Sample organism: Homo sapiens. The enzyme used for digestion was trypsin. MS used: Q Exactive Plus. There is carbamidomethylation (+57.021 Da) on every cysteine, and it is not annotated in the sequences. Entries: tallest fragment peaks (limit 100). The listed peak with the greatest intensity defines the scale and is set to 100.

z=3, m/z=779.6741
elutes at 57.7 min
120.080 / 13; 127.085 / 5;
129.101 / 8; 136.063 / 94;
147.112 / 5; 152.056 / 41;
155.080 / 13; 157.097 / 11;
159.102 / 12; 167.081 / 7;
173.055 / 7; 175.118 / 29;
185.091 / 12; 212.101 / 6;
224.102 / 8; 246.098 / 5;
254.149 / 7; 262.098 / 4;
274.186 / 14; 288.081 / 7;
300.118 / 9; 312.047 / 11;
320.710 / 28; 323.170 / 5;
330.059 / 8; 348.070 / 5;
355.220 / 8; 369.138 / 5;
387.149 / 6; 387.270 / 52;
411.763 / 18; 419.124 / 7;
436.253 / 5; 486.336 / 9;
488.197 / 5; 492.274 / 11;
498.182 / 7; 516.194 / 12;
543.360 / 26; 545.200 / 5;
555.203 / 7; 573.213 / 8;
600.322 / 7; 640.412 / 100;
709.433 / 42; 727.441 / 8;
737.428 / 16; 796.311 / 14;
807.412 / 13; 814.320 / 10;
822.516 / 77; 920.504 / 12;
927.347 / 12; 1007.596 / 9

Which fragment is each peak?
640.41 y6, 822.52 y8-98, 387.27 y3, 709.43 y7-98, 175.12 y1, 320.71 y6^2, 543.36 y5, 411.76 y8-98^2, 796.31 b9-18, 274.19 y2, 807.41 y7, 155.08 internal GP, 927.35 b10-18, 185.09 b2, 516.19 b5, 157.10 a2, 814.32 b9, 300.12 internal PSD, 1007.60 y10-98, 486.34 y4, 573.21 b6, 355.22 y7-98^2, 498.18 b5-18, 288.08 internal GDD, 419.12 internal MGDD, 254.15 internal PGV, 555.20 b6-18, 173.06 internal GD, 167.08 b2-18, 212.10 internal GPG, 387.15 b4, 545.20 internal PGSMGD, 369.14 b4-18, 127.09 internal GP-28, 488.20 a5

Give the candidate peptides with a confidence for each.
SPSDEGPGSMGDDGQLS(ph)PGVLVR
P(correct): 0.99